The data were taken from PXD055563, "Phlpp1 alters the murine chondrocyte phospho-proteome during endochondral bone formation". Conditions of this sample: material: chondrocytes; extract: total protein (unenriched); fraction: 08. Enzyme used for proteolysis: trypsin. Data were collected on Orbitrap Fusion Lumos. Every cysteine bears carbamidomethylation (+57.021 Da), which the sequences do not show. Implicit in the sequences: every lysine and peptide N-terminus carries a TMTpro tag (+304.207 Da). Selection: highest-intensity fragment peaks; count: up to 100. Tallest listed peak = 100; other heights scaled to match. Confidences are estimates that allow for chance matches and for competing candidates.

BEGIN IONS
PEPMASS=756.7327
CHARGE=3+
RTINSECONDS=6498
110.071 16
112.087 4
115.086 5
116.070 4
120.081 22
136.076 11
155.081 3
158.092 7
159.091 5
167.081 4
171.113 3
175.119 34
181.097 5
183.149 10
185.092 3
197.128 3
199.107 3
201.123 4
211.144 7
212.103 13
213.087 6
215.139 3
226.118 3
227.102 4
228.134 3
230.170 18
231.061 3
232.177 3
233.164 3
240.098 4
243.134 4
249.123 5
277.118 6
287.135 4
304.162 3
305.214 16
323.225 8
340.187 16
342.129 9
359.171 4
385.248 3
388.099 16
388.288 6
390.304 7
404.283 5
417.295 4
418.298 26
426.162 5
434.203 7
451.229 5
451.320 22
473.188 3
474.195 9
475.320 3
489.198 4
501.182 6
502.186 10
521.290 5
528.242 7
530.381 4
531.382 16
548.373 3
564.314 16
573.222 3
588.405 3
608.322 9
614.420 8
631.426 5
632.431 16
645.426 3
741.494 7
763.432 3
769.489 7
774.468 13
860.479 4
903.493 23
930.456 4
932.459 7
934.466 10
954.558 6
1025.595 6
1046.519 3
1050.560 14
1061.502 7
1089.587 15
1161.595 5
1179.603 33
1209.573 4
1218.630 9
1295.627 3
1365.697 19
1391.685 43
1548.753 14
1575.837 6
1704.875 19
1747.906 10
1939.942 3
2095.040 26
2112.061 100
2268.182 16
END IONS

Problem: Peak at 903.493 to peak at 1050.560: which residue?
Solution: The observed gap, 147.067, agrees with the residue mass of phenylalanine (F), 147.068.

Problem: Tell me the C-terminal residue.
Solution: That is arginine (R).

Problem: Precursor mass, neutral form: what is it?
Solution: 2267.176 Da, calculated as (m/z − 1.00728) × 3.

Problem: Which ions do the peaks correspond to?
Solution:
mz,ion
175.119,y1 +R
304.162,y2 +E
451.229,y3 +F
226.118,y3^2+
564.314,y4 +I
903.493,y7 +PLE
1050.560,y8 +F
1179.603,y9 +E
1391.685,y11 +PD
1747.906,y14 +SIR
521.290,b2 +SE
608.322,b3 +S
1089.587,b7
1218.630,b8 +E
1365.697,b9 +F
1575.837,b11 +PL
1704.875,b12 +E
158.092,y1-NH3
287.135,y2-NH3
434.203,y3-NH3
1161.595,y9-H2O
930.456,y15-NH3^2+
860.479,b5-NH3
2268.182,prec
340.187,internal PLE
342.129,internal PDE
489.198,internal PDEF
112.087,imm R-NH3
120.081,imm F
305.214,whole tag

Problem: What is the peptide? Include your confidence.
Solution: SESIRPDEFPLEIFER
Confidence in the match: secure

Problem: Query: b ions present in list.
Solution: b2, b3, b7, b8, b9, b11 and b12.

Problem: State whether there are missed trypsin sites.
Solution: None present.